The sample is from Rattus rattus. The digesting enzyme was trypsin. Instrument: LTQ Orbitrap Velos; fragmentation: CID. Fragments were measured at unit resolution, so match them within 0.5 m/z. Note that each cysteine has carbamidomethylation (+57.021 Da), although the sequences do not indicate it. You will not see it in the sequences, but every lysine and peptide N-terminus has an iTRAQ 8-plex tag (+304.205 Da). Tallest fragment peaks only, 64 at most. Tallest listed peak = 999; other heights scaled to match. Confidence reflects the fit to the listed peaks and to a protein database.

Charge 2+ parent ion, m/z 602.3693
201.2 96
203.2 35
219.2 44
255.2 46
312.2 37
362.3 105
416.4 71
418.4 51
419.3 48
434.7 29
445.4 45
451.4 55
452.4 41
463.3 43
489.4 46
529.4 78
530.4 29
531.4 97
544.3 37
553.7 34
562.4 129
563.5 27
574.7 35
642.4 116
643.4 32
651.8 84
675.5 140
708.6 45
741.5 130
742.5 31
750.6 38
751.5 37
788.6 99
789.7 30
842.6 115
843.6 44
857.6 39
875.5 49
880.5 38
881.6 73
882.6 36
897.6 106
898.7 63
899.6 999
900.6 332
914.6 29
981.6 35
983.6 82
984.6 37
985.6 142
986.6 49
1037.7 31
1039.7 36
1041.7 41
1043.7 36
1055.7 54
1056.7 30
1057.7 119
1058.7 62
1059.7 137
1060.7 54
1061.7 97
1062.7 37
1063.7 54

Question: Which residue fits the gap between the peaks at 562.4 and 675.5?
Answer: Observed difference: 113.1. Matching residue: leucine or isoleucine (L/I). Residue mass: 113.1.

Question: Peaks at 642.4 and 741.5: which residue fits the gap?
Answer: A gap of 99.1 fits valine (V), residue mass 99.1.

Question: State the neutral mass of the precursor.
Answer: 1202.724 Da. Working: subtract the proton mass 1.00728 from the m/z, then multiply by 2.

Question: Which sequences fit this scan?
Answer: GTVLLSGPR (99%)

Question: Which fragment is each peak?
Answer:
m/z 675.5: b4
m/z 741.5: y7
m/z 562.4: b3
m/z 642.4: y6
m/z 842.6: y8
m/z 362.3: b1
m/z 788.6: b5
m/z 529.4: y5
m/z 416.4: y4
m/z 255.2: y2-NH3
m/z 445.4: b2-H2O
m/z 843.6: y8 isotope
m/z 463.3: b2
m/z 857.6: b6-H2O
m/z 312.2: y3-NH3
m/z 544.3: b3-H2O
m/z 643.4: y6 isotope
m/z 742.5: y7 isotope
m/z 789.7: b5 isotope
m/z 914.6: b7-H2O
m/z 530.4: y5 isotope
m/z 563.5: b3 isotope